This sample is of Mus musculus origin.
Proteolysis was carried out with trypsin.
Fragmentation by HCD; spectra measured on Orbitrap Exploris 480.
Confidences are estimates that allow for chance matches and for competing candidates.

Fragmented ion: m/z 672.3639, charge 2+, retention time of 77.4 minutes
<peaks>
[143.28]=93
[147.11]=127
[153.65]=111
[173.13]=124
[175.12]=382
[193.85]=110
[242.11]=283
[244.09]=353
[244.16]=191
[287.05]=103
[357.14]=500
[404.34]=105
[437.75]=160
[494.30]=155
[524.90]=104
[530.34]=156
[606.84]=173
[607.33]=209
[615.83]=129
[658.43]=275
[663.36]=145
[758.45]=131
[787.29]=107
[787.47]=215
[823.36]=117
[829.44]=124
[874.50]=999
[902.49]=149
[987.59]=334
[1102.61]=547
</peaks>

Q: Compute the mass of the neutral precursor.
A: The calculation (m/z − 1.00728) × 2 returns 1342.713 Da.

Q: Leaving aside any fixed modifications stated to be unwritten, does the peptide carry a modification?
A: Yes. The peptide carries the following: acetylation on the N-terminus.

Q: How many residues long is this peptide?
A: Residues: 11.

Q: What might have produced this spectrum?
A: [+42.0106]-AQDLSEKELLR (prob. 0.99)

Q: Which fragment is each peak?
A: y(1) 175.12 | y(4) 530.34 | y(5) 658.43 | y(6) 787.47 | y(7) 874.50 | y(7)²⁺ 437.75 | y(8) 987.59 | y(8)²⁺ 494.30 | y(9) 1102.61 | y(10)²⁺ 615.83 | b(2) 242.11 | b(3) 357.14 | y(10)-H2O²⁺ 606.84 | y(10)-NH3²⁺ 607.33 | p-H2O²⁺ 663.36 | int. QD 244.09

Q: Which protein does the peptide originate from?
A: Guanine nucleotide-binding protein G(I)/G(S)/G(O) subunit gamma-T2 (Gngt2, Q61017), residues 2 to 12.

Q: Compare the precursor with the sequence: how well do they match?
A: Since the calculated m/z is 672.3619, the error works out to +3.0 ppm.